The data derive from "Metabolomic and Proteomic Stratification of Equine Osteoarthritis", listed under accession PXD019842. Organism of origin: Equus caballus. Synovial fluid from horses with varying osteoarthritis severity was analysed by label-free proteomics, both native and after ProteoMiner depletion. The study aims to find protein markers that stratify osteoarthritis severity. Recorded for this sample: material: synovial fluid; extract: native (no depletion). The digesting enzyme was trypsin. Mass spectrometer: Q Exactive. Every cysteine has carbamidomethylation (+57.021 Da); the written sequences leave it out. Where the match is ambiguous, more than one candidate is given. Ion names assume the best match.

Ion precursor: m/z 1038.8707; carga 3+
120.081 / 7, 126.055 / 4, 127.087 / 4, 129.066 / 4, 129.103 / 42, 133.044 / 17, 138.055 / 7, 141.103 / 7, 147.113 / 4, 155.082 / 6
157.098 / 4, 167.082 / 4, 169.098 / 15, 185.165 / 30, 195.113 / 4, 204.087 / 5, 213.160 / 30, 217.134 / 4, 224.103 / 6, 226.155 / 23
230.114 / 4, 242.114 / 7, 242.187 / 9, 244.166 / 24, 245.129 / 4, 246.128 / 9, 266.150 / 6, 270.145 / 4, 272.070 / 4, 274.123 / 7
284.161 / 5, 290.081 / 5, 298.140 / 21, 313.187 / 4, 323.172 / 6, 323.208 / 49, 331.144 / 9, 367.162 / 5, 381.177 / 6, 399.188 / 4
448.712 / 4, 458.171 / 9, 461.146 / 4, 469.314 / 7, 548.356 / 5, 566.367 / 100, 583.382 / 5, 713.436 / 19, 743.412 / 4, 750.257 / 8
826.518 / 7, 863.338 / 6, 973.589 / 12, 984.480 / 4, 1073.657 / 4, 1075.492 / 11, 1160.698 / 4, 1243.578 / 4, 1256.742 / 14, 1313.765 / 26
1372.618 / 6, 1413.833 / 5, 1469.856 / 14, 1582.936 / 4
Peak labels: 147.11 (y(1) +K), 244.17 (y(2) +P), 469.31 (y(4) +PK), 566.37 (y(5) +P), 713.44 (y(6) +F), 826.52 (y(7) +I), 973.59 (y(8) +F), 1256.74 (y(11) +PSV), 1313.77 (y(12) +G), 1469.86 (y(14) +GV), 1582.94 (y(15) +L), 213.16 (b(2) +IV), 583.38 (b(5) +IKE), 743.41 (b(6) +C), 1075.49 (b(9) +N[Deamidated]GC), 1243.58 (b(11) +PA), 1372.62 (b(12) +E), 129.10 (y(1)-18), 226.16 (y(2)-18), 185.17 (a(2)), 127.09 (internal GP-28), 141.10 (internal PA-28), 155.08 (internal GP), 157.10 (internal GV), 169.10 (internal PA), 195.11 (internal PP), 217.13 (internal FP-28), 224.10 (internal GPS-18), 242.11 (internal GPS), 242.19 (internal IK), 245.13 (internal FP), 246.13 (internal CL-28), 266.15 (internal PSV-18), 272.07 (internal EC-18), 274.12 (internal CL), 284.16 (internal PSV), 290.08 (internal EC), 298.14 (internal PAE), 323.21 (internal PPK), 331.14 (internal CLG), 458.17 (internal CPAE), 120.08 (F immonium), 133.04 (C(cam) immonium)
Match: IVIKECN[Deamidated]GCPAECLGVGPSVFIFPPKPK
Est. probability: 95%
Other candidates: none
Monoisotopic mass: 3113.5752 Da
Error: +4.8 ppm
Matched intensity: 85%
Cleavages seen: 17 of 27
Measured neutral mass: 3113.590 Da
Stretches of unproven order: I1-V2, I3-E5, N7-C9, P10-A11, G15-V16, P18-V20, P25-K26